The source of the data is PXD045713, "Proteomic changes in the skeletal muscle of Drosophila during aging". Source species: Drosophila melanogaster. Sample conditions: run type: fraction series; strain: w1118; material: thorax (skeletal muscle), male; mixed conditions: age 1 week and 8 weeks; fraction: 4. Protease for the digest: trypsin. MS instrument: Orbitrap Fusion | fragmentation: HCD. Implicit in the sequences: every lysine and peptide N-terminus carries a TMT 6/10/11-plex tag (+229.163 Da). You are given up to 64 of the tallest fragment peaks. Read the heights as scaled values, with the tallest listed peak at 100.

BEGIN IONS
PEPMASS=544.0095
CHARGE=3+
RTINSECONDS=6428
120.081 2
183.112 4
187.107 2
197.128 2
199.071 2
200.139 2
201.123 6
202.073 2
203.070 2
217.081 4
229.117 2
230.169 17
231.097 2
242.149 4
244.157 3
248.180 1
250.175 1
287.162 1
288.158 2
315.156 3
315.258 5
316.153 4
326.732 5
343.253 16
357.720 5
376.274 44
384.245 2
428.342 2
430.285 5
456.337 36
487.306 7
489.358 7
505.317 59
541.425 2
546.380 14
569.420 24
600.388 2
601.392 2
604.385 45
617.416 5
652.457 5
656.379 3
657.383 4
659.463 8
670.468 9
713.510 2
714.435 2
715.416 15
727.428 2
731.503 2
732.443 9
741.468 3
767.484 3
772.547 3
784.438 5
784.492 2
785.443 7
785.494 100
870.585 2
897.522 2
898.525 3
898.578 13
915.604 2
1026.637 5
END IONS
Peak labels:
- b5, 785.494
- y2, 505.317
- y3, 604.385
- y1, 376.274
- b2, 456.337
- b3, 569.420
- tag ion, 230.169
- b1, 343.253
- y4-NH3, 715.416
- b6, 898.578
- b4, 670.468
- y4, 732.443
- y2-H2O, 487.306
- int. DL-CO, 201.123
- y4-H2O²⁺, 357.720
- b7, 1026.637
- b4-H2O, 652.457
- a1, 315.258
- int. LQ, 242.149
- int. TD, 217.081
- b5-H2O, 767.484
- y2-H2O²⁺, 244.157
- int. DL, 229.117
- y4-H2O, 714.435
- a3, 541.425
- a6, 870.585
- int. TD-H2O, 199.071
- a2, 428.342
Interpretation: ILITDLQVEK, confident, 99%
Modifications: only the fixed ones; Molecular formula: C69[13C]8H134N14[15N]2O21; Calculated mass: 1629.0119 Da; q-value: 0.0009; Protein: Unc-112-related protein (Fit1, Q9VZI3); Residues: 13-22; Organism: Drosophila melanogaster; Observed mass: 1629.007 Da
Probably co-isolated: LSPEQLIQIK/3 at m/z 543.01, with b2 430.285, y2 489.358, y3 617.416, b4 656.379, b5 784.438, b6 897.522